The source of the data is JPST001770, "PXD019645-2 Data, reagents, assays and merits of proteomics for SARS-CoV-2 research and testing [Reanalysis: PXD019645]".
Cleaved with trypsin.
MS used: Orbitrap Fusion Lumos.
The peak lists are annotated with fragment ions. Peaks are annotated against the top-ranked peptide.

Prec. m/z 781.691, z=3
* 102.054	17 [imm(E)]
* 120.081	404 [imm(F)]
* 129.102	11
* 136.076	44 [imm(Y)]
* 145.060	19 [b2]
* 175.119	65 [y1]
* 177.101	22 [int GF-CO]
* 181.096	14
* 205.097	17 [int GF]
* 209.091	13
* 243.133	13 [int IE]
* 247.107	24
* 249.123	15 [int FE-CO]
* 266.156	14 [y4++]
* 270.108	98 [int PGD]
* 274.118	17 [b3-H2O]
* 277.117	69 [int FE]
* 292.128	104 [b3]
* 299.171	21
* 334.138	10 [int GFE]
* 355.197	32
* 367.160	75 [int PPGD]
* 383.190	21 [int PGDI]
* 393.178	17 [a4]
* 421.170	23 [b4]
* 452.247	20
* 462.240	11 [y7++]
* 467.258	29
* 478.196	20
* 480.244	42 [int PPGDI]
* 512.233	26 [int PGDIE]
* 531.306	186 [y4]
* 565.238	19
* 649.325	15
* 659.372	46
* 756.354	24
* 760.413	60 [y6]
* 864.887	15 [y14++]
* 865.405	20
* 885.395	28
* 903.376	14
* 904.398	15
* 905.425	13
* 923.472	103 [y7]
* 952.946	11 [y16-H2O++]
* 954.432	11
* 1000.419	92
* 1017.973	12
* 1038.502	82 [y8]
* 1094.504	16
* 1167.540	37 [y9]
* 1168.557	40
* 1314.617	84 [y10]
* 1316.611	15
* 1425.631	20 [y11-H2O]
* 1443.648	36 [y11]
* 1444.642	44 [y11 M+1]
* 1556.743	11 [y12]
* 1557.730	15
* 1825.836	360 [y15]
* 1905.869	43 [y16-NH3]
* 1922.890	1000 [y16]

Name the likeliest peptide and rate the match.
SGFEPPGDIEFEDYTQPMKR
Match probability: 99%
Close rivals: n/a

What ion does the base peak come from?
Ion y16 is the peak at m/z 1922.890: the last 16 residues (PPGDIEFEDYTQPMKR), charge 1+.